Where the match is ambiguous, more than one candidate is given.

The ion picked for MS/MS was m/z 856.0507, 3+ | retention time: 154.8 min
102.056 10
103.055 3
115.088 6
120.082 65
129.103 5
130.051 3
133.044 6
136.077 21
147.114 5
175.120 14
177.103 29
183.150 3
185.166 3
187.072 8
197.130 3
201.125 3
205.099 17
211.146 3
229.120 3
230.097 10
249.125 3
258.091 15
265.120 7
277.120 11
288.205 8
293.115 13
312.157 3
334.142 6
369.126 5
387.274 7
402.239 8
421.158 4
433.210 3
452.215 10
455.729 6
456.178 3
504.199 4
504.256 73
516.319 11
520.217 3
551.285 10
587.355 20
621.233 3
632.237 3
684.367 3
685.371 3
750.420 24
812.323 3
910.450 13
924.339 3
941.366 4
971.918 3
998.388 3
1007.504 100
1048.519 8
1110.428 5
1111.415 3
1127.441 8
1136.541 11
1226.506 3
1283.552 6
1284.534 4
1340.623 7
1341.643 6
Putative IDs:
1) YQ(deam)YGGNQEGEVGFEPC(cam)YAEVLR (99%)
PTMs: deamidation on Q2 and carbamidomethylation on C16
Molecular formula: C113H160N28O39S
Mass error: +7.2 ppm
Intensity explained: 81%
Backbone bonds with an ion: 16 of 21
Taxon: Homo sapiens
Precursor neutral mass: 2565.130 Da
Interpreted peaks:
102.056 10 imm E
103.055 3 unknown
115.088 6 unknown
120.082 65 imm F
129.103 5 unknown
130.051 3 unknown
133.044 6 imm C(cam)
136.077 21 imm Y
147.114 5 unknown
175.120 14 y1
177.103 29 int. GF-CO
183.150 3 unknown
185.166 3 unknown
187.072 8 int. EG
197.130 3 unknown
201.125 3 int. EV-CO
205.099 17 int. GF
211.146 3 unknown
229.120 3 int. EV
230.097 10 int. PC(cam)-CO
249.125 3 int. FE-CO
258.091 15 int. PC(cam)
265.120 7 a2
277.120 11 int. FE
288.205 8 y2
293.115 13 b2
312.157 3 unknown
334.142 6 int. GFE
369.126 5 unknown
387.274 7 y3
402.239 8 unknown
421.158 4 int. PC(cam)Y
433.210 3 int. EVGF
452.215 10 unknown
455.729 6 y7(2+)
456.178 3 b3
504.199 4 unknown
504.256 73 y8(2+)
516.319 11 y4
520.217 3 unknown
551.285 10 unknown
587.355 20 y5
621.233 3 int. PC(cam)YAE
632.237 3 unknown
684.367 3 unknown
685.371 3 unknown
750.420 24 y6
812.323 3 b7
910.450 13 y7
924.339 3 b8-NH3
941.366 4 b8
971.918 3 unknown
998.388 3 b9
1007.504 100 y8
1048.519 8 unknown
1110.428 5 unknown
1111.415 3 unknown
1127.441 8 b10
1136.541 11 y9
1226.506 3 b11
1283.552 6 unknown
1284.534 4 unknown
1340.623 7 unknown
1341.643 6 unknown

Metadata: The sample was prepared from Homo sapiens. The protease used was trypsin. How were the ions fragmented? By HCD.